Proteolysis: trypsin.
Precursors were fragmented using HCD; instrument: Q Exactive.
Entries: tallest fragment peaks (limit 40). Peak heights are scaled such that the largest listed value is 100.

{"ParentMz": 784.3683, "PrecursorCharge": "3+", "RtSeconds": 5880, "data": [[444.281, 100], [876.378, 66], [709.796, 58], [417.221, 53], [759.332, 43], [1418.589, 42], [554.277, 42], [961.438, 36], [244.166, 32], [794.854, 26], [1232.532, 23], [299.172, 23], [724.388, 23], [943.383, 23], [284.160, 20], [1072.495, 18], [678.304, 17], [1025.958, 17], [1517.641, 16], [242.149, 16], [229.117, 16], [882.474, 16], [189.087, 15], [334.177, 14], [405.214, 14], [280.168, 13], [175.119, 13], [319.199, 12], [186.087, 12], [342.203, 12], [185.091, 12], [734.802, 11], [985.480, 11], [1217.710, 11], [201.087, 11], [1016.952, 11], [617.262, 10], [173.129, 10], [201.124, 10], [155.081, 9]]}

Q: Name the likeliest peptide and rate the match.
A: TSIQGLYAVGEC(+57.02)SC(+57.02)TGIHGANR
How sure: secure

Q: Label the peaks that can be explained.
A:
int(SI-CO): 173.129
y(1): 175.119
int(QG): 186.087
b(2): 189.087
int(SI): 201.124
int(IQ): 242.149
b(3)-H2O: 284.160
int(IQG): 299.172
int(GLY): 334.177
int(GLYA): 405.214
y(4): 417.221
y(5): 554.277
y(13) 2+: 709.796
y(7): 724.388
y(14) 2+: 759.332
y(15) 2+: 794.854
y(16) 2+: 876.378
y(18) 2+: 961.438
y(9): 985.480
y(19)-NH3 2+: 1016.952
y(10): 1072.495
y(11): 1232.532
y(13): 1418.589
y(14): 1517.641

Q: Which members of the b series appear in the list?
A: b2.

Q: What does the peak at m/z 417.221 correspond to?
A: Identity of m/z 417.221: y(4) - the last 4 residues (GANR), charge 1+.